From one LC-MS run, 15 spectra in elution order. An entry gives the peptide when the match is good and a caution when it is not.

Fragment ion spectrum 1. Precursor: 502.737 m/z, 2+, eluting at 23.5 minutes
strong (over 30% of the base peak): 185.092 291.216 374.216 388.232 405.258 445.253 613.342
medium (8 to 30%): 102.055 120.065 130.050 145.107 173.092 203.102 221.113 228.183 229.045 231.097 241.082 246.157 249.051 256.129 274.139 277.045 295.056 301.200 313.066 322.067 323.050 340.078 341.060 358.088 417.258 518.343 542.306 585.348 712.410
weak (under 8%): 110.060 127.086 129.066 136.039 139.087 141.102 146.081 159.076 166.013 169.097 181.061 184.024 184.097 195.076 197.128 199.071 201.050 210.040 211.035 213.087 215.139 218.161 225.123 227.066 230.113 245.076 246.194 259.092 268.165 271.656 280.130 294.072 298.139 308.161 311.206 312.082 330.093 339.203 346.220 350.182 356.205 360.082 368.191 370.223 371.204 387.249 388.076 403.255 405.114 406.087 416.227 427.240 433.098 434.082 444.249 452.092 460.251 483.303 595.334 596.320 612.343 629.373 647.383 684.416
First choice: unidentified

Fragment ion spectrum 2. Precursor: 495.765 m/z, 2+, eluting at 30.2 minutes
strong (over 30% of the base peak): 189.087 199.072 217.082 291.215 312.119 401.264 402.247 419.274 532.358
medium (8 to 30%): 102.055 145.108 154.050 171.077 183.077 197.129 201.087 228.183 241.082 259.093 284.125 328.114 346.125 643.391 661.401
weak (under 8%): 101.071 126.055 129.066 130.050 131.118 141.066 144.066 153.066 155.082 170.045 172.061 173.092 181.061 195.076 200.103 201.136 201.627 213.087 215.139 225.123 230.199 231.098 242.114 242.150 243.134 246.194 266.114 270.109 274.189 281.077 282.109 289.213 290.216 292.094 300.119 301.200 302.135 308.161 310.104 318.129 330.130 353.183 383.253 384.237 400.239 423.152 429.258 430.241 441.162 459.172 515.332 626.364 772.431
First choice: (ac)-ASEELQK(itraq4) 99%
Mods: acetylation on the N-terminus and an iTRAQ 4-plex tag on K7 | Monoisotopic mass: 989.5151 Da | Bond coverage: 5 of 6 | Source protein: Calcyclin-binding protein (CACYBP, Q9HB71) | Stretches of unproven order: A1-S2
Ions assigned:
m/z 291.215: y1
m/z 419.274: y2
m/z 532.358: y3
m/z 661.401: y4
m/z 201.087: b2
m/z 330.130: b3
m/z 459.172: b4
m/z 274.189: y1-NH3
m/z 401.264: y2-H2O
m/z 402.247: y2-NH3
m/z 515.332: y3-NH3
m/z 643.391: y4-H2O
m/z 772.431: y5-H2O
m/z 183.077: b2-H2O
m/z 312.119: b3-H2O
m/z 441.162: b4-H2O
m/z 173.092: a2
m/z 302.135: a3
m/z 189.087: SE-CO internal
m/z 199.072: SE-H2O internal
m/z 215.139: EL-CO internal
m/z 217.082: SE internal
m/z 225.123: EL-H2O internal
m/z 231.098: EE-CO internal
m/z 241.082: EE-H2O internal
m/z 242.150: LQ internal
m/z 243.134: EL internal
m/z 259.093: EE internal
m/z 328.114: SEE-H2O internal
m/z 346.125: SEE internal
m/z 101.071: imm Q
m/z 102.055: imm E
m/z 145.108: intact tag

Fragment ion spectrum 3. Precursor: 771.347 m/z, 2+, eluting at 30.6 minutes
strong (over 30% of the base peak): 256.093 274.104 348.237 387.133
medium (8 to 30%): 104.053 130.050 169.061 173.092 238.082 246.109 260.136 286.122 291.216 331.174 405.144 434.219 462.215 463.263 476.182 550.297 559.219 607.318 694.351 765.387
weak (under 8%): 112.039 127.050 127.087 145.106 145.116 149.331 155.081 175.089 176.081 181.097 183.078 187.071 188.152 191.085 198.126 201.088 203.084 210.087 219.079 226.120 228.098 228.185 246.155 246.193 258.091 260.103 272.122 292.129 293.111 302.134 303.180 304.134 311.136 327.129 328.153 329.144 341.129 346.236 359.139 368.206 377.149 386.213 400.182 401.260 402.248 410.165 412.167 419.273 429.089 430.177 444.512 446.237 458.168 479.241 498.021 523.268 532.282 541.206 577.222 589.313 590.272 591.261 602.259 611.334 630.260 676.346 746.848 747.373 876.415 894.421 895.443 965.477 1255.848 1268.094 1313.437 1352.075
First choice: (ac)-SGSMATAEASGSDGK(itraq4) 99%
Mods: acetylation on the N-terminus and an iTRAQ 4-plex tag on K15 | Monoisotopic mass: 1540.6797 Da | Bond coverage: 13 of 14 | Source protein: Cytochrome b5 type B (CYB5B, O43169) | Stretches of unproven order: T6-A7
Ions assigned:
m/z 291.216: y1
m/z 348.237: y2
m/z 463.263: y3
m/z 550.297: y4
m/z 607.318: y5
m/z 694.351: y6
m/z 765.387: y7
m/z 894.421: y8
m/z 130.050: b1
m/z 187.071: b2
m/z 274.104: b3
m/z 405.144: b4
m/z 476.182: b5
m/z 446.237: y3-NH3
m/z 532.282: y4-H2O
m/z 676.346: y6-H2O
m/z 747.373: y7-H2O
m/z 876.415: y8-H2O
m/z 169.061: b2-H2O
m/z 256.093: b3-H2O
m/z 387.133: b4-H2O
m/z 458.168: b5-H2O
m/z 559.219: b6-H2O
m/z 630.260: b7-H2O
m/z 246.109: a3
m/z 377.149: a4
m/z 155.081: AT-H2O internal
m/z 173.092: AT internal
m/z 175.089: MA-CO internal
m/z 183.078: AE-H2O internal
m/z 191.085: SM-CO internal
m/z 201.088: AE internal
m/z 203.084: MA internal
m/z 219.079: SM internal
m/z 286.122: MAT-H2O internal
m/z 302.134: TAE internal
m/z 304.134: MAT internal
m/z 104.053: imm M

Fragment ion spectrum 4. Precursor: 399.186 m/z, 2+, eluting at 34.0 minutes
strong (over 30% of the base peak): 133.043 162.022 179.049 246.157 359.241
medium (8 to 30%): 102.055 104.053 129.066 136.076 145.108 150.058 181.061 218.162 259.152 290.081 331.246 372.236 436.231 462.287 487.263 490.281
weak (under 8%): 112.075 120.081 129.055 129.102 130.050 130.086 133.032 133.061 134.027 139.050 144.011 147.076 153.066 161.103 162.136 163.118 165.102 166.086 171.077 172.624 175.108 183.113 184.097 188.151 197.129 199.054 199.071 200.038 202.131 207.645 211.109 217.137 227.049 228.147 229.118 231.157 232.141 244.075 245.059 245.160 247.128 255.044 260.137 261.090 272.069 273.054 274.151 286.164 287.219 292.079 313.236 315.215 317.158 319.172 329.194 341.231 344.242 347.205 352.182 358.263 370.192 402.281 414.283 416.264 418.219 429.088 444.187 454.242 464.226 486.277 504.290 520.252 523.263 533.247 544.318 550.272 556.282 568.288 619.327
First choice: no confident match

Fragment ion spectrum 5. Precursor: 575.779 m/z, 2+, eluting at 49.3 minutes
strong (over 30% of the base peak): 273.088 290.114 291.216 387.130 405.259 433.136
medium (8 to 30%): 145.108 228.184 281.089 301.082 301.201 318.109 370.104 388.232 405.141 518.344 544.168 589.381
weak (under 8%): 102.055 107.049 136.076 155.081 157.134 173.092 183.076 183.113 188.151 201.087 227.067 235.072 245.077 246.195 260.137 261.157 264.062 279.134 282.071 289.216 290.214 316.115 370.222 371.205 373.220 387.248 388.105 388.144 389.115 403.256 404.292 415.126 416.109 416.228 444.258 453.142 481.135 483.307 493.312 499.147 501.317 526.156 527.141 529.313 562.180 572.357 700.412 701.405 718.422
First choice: no confident match

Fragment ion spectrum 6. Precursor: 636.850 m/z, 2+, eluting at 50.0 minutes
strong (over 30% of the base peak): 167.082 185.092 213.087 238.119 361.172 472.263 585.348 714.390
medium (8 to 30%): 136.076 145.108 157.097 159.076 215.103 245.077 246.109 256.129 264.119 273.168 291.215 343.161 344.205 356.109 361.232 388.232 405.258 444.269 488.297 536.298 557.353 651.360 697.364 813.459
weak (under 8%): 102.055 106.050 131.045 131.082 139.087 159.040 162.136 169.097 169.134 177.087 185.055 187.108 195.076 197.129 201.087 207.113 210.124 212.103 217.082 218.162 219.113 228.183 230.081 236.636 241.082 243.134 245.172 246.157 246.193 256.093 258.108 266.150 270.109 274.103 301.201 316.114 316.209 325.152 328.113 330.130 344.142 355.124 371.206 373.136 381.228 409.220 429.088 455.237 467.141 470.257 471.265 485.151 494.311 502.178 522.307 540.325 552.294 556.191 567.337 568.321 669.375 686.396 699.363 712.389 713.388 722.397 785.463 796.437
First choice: none found

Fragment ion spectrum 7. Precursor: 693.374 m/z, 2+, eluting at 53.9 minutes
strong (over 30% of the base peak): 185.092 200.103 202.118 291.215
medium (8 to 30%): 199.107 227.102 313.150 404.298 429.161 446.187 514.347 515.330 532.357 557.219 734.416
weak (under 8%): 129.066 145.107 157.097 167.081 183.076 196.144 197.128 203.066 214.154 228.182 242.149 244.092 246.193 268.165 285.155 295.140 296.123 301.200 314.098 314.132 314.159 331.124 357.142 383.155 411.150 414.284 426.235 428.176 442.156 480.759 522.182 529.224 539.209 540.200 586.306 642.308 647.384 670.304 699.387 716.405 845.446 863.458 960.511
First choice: (ac)-AAQIPESDQIK(itraq4) 99%
Mods: acetylation on the N-terminus and an iTRAQ 4-plex tag on K11 | Monoisotopic mass: 1384.7320 Da | Bond coverage: 9 of 10 | Source protein: Mitochondrial import inner membrane translocase subunit Tim9 (TIMM9, Q9Y5J7) | Stretches of unproven order: A1-A2
Ions assigned:
m/z 291.215: y1
m/z 404.298: y2
m/z 532.357: y3
m/z 647.384: y4
m/z 734.416: y5
m/z 863.458: y6
m/z 960.511: y7
m/z 480.759: y7^2+
m/z 185.092: b2
m/z 313.150: b3
m/z 426.235: b4
m/z 514.347: y3-H2O
m/z 515.330: y3-NH3
m/z 716.405: y5-H2O
m/z 845.446: y6-H2O
m/z 167.081: b2-H2O
m/z 295.140: b3-H2O
m/z 296.123: b3-NH3
m/z 157.097: a2
m/z 285.155: a3
m/z 199.107: PE-CO internal
m/z 200.103: AQ internal
m/z 203.066: SD internal
m/z 214.154: QI-CO internal
m/z 227.102: PE internal
m/z 242.149: QI internal
m/z 244.092: DQ internal
m/z 314.132: PES internal
m/z 331.124: SDQ internal
m/z 429.161: PESD internal
m/z 557.219: PESDQ internal
m/z 670.304: PESDQI internal
m/z 145.107: intact tag

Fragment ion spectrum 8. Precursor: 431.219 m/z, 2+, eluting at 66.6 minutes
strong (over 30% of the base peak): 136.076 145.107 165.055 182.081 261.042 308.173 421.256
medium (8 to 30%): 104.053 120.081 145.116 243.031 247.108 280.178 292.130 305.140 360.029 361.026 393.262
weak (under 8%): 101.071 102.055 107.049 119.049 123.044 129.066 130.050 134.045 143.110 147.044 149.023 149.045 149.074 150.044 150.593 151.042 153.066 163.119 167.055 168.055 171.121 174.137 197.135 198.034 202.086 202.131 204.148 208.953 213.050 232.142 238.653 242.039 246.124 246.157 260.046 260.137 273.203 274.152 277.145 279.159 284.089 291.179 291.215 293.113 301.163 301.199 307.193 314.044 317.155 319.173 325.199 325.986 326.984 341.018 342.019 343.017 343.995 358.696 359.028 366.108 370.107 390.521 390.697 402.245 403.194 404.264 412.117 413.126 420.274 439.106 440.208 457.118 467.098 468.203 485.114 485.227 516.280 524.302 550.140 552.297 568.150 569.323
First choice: not identified

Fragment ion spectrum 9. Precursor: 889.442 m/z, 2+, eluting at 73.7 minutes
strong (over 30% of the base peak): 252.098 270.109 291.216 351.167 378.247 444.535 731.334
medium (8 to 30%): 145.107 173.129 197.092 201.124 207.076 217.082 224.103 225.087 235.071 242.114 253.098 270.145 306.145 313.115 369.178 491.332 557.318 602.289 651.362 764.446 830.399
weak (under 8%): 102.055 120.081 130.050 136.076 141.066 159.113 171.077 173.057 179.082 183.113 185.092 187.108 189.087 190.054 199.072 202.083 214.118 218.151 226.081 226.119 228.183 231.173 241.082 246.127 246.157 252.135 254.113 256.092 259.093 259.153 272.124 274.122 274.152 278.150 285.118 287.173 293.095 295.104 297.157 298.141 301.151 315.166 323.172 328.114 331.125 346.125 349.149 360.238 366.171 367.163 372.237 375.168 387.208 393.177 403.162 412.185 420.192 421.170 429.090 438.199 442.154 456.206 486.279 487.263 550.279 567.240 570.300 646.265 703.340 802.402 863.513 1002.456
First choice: no confident match

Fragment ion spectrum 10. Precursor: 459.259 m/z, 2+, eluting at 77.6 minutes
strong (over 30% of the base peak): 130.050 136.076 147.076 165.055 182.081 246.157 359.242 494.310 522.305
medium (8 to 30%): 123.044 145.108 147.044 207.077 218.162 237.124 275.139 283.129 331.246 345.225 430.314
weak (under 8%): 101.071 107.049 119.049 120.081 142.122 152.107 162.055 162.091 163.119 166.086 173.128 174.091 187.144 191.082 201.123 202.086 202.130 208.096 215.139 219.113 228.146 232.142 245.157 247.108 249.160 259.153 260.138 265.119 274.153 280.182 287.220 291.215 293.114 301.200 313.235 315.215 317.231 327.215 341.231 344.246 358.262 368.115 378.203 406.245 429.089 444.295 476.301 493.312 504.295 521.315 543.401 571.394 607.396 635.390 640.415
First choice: unassigned

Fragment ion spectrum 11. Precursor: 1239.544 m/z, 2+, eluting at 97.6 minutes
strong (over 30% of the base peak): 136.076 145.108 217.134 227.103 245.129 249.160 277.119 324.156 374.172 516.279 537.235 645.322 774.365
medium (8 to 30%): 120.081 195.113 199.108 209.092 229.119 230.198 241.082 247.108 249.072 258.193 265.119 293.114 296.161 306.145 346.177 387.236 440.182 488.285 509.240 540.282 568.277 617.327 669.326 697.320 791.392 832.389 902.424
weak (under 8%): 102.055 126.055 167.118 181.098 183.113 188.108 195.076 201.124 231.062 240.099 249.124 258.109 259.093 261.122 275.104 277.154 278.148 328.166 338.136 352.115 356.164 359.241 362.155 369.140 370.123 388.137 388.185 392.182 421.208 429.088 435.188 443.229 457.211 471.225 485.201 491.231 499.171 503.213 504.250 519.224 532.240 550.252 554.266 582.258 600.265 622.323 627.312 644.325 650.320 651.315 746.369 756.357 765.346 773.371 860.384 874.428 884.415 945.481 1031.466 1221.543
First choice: (itraq4)-IEEEEQEPEPPEPFEYIDD 99%
Mods: an iTRAQ 4-plex tag on the N-terminus | Monoisotopic mass: 2477.0768 Da | Bond coverage: 10 of 18 | Source protein: 26S proteasome non-ATPase regulatory subunit 1 (PSMD1, Q99460) | Stretches of unproven order: P8-E9, P10-Y16
Ions assigned:
m/z 249.072: y2
m/z 362.155: y3
m/z 1221.543: y10
m/z 258.193: b1
m/z 387.236: b2
m/z 516.279: b3
m/z 645.322: b4
m/z 774.365: b5
m/z 902.424: b6
m/z 1031.466: b7
m/z 231.062: y2-H2O
m/z 627.312: b4-H2O
m/z 756.357: b5-H2O
m/z 884.415: b6-H2O
m/z 230.198: a1
m/z 359.241: a2
m/z 488.285: a3
m/z 617.327: a4
m/z 746.369: a5
m/z 874.428: a6
m/z 306.145: PEP-H2O internal
m/z 324.156: PEP internal
m/z 356.164: EPF-H2O internal
m/z 370.123: EEE-H2O internal
m/z 374.172: EPF internal
m/z 388.137: EEE internal
m/z 392.182: YID internal
m/z 421.208: PEPP internal
m/z 440.182: FEY internal
m/z 471.225: PEPF internal
m/z 503.213: EPFE internal
m/z 537.235: PFEY internal
m/z 550.252: PEPPE internal
m/z 568.277: PPEPF internal
m/z 600.265: PEPFE internal
m/z 650.320: PFEYI internal
m/z 697.320: PPEPFE internal
m/z 765.346: PFEYID internal
m/z 102.055: imm E
m/z 120.081: imm F
m/z 136.076: imm Y
m/z 145.108: intact tag

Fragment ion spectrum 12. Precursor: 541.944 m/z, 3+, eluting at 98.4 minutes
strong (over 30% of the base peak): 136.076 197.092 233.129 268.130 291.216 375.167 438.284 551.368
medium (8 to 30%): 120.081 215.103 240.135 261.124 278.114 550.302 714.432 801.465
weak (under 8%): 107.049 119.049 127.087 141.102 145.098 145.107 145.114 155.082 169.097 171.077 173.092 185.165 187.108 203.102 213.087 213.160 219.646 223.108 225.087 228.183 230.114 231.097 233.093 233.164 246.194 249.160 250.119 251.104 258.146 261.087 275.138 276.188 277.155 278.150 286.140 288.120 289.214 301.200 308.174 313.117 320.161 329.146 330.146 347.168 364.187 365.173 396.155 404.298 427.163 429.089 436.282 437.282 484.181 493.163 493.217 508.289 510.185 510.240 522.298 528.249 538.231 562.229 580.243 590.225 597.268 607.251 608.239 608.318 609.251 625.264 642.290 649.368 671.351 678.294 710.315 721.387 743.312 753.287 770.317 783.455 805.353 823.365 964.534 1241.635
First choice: (ac)-ATAPYNYSYIFK(itraq4) 99%
Mods: acetylation on the N-terminus and an iTRAQ 4-plex tag on K12 | Monoisotopic mass: 1622.8102 Da | Bond coverage: 9 of 11 | Source protein: Ras-related protein Rab-14 (RAB14, P61106) | Stretches of unproven order: A1-T2, Y5-N6
Ions assigned:
m/z 291.216: y1
m/z 438.284: y2
m/z 219.646: y2^2+
m/z 551.368: y3
m/z 276.188: y3^2+
m/z 714.432: y4
m/z 801.465: y5
m/z 964.534: y6
m/z 1241.635: y8
m/z 215.103: b2
m/z 286.140: b3
m/z 823.365: b7
m/z 783.455: y5-H2O
m/z 197.092: b2-H2O
m/z 268.130: b3-H2O
m/z 528.249: b5-H2O
m/z 642.290: b6-H2O
m/z 805.353: b7-H2O
m/z 187.108: a2
m/z 258.146: a3
m/z 141.102: AP-CO internal
m/z 145.098: TA-CO internal
m/z 155.082: TA-H2O internal
m/z 169.097: AP internal
m/z 173.092: TA internal
m/z 223.108: YS-CO internal
m/z 233.093: YS-H2O internal
m/z 233.129: PY-CO internal
m/z 249.160: YI-CO internal
m/z 250.119: YN-CO internal
m/z 251.104: YS internal
m/z 261.124: PY internal
m/z 277.155: YI internal
m/z 278.114: YN internal
m/z 364.187: SYI internal
m/z 375.167: PYN internal
m/z 538.231: PYNY internal
m/z 625.264: PYNYS internal
m/z 120.081: imm F
m/z 136.076: imm Y

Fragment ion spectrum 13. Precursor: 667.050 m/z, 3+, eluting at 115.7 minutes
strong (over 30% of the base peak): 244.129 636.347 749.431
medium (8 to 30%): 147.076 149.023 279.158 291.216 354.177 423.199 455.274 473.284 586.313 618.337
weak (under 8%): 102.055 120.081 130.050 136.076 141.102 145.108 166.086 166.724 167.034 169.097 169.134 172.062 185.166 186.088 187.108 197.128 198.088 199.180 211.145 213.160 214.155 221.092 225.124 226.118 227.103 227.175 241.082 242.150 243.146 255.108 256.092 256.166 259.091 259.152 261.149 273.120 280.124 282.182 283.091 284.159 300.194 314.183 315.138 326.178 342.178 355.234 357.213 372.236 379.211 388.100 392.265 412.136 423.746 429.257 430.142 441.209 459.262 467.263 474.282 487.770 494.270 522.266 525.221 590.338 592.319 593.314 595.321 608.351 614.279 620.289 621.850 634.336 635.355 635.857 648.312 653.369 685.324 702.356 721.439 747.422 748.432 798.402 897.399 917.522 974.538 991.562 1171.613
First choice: (itraq4)-NITYLPAGQSVLLQLPQ 99%
Mods: an iTRAQ 4-plex tag on the N-terminus | Monoisotopic mass: 1998.1272 Da | Bond coverage: 10 of 16 | Source protein: Prohibitin 1 (PHB1, P35232) | Stretches of unproven order: P6-A7, Q9-Q14
Ions assigned:
m/z 147.076: y1
m/z 244.129: y2
m/z 357.213: y3
m/z 259.152: b1
m/z 372.236: b2
m/z 473.284: b3
m/z 636.347: b4
m/z 749.431: b5
m/z 917.522: b7
m/z 974.538: b8
m/z 130.050: y1-NH3
m/z 226.118: y2-H2O
m/z 227.103: y2-NH3
m/z 467.263: y4-H2O
m/z 455.274: b3-H2O
m/z 618.337: b4-H2O
m/z 1171.613: b10-H2O
m/z 608.351: a4
m/z 721.439: a5
m/z 141.102: PA-CO internal
m/z 169.097: PA internal
m/z 185.166: VL-CO internal
m/z 186.088: GQ internal
m/z 187.108: SV internal
m/z 199.180: LL-CO internal
m/z 211.145: LP internal
m/z 213.160: VL internal
m/z 214.155: LQ-CO internal
m/z 227.175: LL internal
m/z 242.150: LQ internal
m/z 255.108: GQS-H2O internal
m/z 273.120: GQS internal
m/z 282.182: LPA internal
m/z 300.194: SVL internal
m/z 354.177: PAGQ internal
m/z 355.234: LLQ internal
m/z 441.209: PAGQS internal
m/z 136.076: imm Y
m/z 145.108: intact tag

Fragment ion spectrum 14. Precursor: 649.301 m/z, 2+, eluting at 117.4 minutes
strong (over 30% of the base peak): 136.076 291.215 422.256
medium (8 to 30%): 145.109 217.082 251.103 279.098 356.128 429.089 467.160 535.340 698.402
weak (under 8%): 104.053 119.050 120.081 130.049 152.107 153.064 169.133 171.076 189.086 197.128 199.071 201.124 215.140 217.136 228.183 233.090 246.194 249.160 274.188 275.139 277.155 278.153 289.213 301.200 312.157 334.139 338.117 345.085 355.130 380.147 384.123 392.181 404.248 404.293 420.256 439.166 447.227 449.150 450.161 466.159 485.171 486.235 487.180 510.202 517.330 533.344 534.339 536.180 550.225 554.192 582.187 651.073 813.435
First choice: no confident match

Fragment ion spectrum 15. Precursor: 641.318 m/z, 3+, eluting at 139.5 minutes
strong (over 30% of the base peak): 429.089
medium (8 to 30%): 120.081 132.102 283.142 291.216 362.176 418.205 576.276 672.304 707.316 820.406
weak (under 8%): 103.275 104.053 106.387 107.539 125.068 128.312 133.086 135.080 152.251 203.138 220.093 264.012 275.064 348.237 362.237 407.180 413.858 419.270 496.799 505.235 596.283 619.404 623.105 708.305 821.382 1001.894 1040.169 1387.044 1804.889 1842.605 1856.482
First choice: none found

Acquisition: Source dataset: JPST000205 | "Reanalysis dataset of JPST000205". Sample species: Homo sapiens. iTRAQ 4-plex labelled peptides from HCT116 clones, SCX fractionation, reversed-phase LC-MS/MS on LTQ Orbitrap Velos with HCD (and CID) fragmentation. Sample details: strain: HCT116; material: cells; health: colorectal cancer; itraq mix: metastatic clone (116, 117) vs non-metastatic parent clone (114, 115). Protease: trypsin. Acquisition instrument: LTQ Orbitrap Velos.